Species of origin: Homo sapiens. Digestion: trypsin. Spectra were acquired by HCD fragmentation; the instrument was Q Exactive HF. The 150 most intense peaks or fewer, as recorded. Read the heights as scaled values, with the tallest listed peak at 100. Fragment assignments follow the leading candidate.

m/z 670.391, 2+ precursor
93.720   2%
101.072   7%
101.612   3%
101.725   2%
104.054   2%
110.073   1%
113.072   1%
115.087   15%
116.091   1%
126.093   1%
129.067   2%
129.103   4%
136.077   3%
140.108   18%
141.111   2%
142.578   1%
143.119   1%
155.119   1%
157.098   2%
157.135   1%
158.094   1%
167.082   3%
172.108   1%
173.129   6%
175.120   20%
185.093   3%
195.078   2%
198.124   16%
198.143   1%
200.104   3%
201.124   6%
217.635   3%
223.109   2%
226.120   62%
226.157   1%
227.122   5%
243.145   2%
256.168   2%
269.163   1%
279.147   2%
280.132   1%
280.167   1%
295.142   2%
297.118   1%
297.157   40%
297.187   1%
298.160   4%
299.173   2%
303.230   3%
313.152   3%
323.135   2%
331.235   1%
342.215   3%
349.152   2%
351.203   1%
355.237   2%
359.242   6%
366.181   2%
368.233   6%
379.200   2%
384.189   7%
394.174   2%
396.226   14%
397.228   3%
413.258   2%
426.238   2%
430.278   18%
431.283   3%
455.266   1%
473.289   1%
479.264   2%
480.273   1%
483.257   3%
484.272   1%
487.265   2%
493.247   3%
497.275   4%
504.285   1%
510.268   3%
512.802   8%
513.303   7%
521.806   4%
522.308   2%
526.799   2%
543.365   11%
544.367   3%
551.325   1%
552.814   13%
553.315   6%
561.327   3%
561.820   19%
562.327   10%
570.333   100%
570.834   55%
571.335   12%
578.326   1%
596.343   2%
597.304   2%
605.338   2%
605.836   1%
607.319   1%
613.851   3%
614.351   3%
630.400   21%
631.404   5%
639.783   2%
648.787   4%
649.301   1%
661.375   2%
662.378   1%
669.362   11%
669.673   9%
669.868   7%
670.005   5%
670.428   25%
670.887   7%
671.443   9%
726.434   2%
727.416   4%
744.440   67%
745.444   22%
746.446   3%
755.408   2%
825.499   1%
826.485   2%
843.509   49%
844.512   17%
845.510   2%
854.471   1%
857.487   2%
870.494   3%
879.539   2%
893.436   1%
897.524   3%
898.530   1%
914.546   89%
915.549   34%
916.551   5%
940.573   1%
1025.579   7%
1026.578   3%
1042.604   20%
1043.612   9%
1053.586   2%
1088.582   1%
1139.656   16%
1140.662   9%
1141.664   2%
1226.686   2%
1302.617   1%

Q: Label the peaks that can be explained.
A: 101.07 imm Q; 157.10 int(SP-CO); 158.09 y1-NH3; 167.08 int(SP-H2O); 172.11 int(QA-CO); 173.13 a2; 175.12 y1; 185.09 int(SP); 198.12 int(PQ-CO); 200.10 int(QA); 201.12 b2; 226.12 int(PQ); 227.12 int(PQ)+i; 256.17 int(AK[+56.0262]); 280.17 b3-H2O; 295.14 int(SPQ-H2O); 297.16 int(PQA); 298.16 int(PQA)+i; 299.17 int(QAV); 313.15 int(SPQ); 342.22 y2-NH3; 359.24 y2; 384.19 int(SPQA); 396.23 int(PQAV); 397.23 int(PQAV)+i; 426.24 b4; 430.28 y3; 431.28 y3+i; 479.26 b5-H2O; 497.28 b5; 510.27 int(PQAVN); 512.80 y9-H2O^2; 513.30 y9-H2O^2+i; 521.81 y9^2; 522.31 y9^2+i; 543.37 y4; 544.37 y4+i; 561.33 y10-H2O^2; 561.82 y10-NH3^2; 562.33 y10-NH3^2+i; 570.33 y10^2; 570.83 y10^2+i; 571.34 y10^2+2i; 578.33 b6-H2O; 596.34 b6; 597.30 int(PQAVNS); 605.34 y11-NH3^2; 605.84 y11-NH3^2+i; 613.85 y11^2; 614.35 y11^2+i; 630.40 y5; 631.40 y5+i; 726.43 y6-H2O; 727.42 y6-NH3; 744.44 y6; 745.44 y6+i; 746.45 y6+2i; 825.50 y7-H2O; 826.49 y7-NH3; 843.51 y7; 844.51 y7+i; 845.51 y7+2i; 897.52 y8-NH3; 898.53 y8-NH3+i; 914.55 y8; 915.55 y8+i; 916.55 y8+2i; 1025.58 y9-NH3; 1026.58 y9-NH3+i; 1042.60 y9; 1043.61 y9+i; 1139.66 y10; 1140.66 y10+i; 1141.66 y10+2i; 1226.69 y11

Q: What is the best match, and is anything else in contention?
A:
1. LSPQAVNSIAK[+56.0262]R | 0.90

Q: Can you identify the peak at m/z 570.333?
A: m/z 570.333 is y10^2: the last 10 residues (PQAVNSIAKR), charge 2+.